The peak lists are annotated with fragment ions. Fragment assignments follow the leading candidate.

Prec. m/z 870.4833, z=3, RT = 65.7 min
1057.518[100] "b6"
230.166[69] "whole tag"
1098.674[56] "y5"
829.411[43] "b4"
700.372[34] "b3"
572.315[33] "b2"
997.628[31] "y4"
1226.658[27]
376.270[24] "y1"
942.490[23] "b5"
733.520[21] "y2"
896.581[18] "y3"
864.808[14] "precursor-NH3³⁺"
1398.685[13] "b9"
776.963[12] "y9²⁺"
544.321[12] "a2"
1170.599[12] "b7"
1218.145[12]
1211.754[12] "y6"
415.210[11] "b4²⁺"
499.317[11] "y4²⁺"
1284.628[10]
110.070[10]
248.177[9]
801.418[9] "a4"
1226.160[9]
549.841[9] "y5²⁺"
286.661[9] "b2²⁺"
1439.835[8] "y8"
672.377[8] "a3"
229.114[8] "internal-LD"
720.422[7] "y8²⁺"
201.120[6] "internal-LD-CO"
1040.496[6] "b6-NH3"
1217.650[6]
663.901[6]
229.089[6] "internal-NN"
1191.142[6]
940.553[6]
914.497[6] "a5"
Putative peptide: (+229.16)-NK(+100.02)QELDINNITTYK(+229.16)K(+229.16), 90%
Modified residues: a TMT 6/10/11-plex tag on the N-terminus, succinylation on K2, a TMT 6/10/11-plex tag on K14 and a TMT 6/10/11-plex tag on K15 | Monoisotopic mass: 2608.4681 Da | Precursor error: -15.3 ppm | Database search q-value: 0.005 | Protein match: Calbindin (Calb1, P12658) | Precursor neutral mass: 2608.428 Da | Residues whose order the peaks leave open: N1-K2

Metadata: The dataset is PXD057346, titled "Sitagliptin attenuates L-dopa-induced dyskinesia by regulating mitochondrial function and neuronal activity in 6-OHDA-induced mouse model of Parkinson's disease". Species of origin: Mus musculus. Conditions of this sample: run type: fraction series; material: striatum; mixed conditions: vehicle + L-dopa and sitagliptin + L-dopa; fraction: fraction 03. The digesting enzyme was trypsin. Instrument: Orbitrap Exploris 240 (fragmentation by HCD).